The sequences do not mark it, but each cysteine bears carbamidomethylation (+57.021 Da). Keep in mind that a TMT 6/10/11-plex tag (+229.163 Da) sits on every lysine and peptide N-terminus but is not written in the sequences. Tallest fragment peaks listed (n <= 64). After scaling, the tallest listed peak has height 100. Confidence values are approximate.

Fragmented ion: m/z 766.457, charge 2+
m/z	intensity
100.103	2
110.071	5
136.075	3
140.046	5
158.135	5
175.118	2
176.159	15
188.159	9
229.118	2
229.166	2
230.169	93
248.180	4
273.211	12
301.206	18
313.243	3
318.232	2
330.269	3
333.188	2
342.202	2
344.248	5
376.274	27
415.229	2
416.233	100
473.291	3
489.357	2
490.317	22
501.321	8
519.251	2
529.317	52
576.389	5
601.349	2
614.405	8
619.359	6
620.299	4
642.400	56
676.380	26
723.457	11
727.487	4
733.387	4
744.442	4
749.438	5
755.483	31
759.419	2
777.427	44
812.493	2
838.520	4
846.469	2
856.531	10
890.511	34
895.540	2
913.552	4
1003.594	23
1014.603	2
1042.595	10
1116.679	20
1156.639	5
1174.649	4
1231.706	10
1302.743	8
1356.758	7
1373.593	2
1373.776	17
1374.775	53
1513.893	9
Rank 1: ADIIITGENK (confidence 99%)
Elemental formula: C62[13C]8H120N14[15N]2O21; Monoisotopic mass: 1530.9023 Da; Share of listed intensity explained: 75%; From protein: Dynactin subunit 3 (NEMVEDRAFT_v1g241150, A7RWD0); Residues the ladder does not order: none
Ions assigned: {"b2": 416.233, "intact tag": 230.169, "b4": 642.400, "b3": 529.317, "y5": 777.427, "y6": 890.511, "b5": 755.483, "y1": 376.274, "y4": 676.380, "y7": 1003.594, "y2": 490.317, "y8": 1116.679, "b1": 301.206, "a1": 273.211, "b6": 856.531, "y9": 1231.706, "b8": 1042.595, "a3": 501.321, "a4": 614.405, "y3": 619.359, "b9": 1156.639, "b7": 913.552, "b6-H2O": 838.520, "a5": 727.487, "y2-NH3": 473.291, "a8": 1014.603, "y5-H2O": 759.419, "y3-H2O": 601.349, "b7-H2O": 895.540, "int(DI)": 229.118, "int(DII)": 342.202}

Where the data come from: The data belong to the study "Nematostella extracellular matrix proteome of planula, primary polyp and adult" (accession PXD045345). The sample originates from Nematostella vectensis. Conditions of this sample: material: decellularized mesoglea (extracellular matrix). The peptides come from proteins digested with trypsin. Measurements were performed with Q Exactive as the instrument.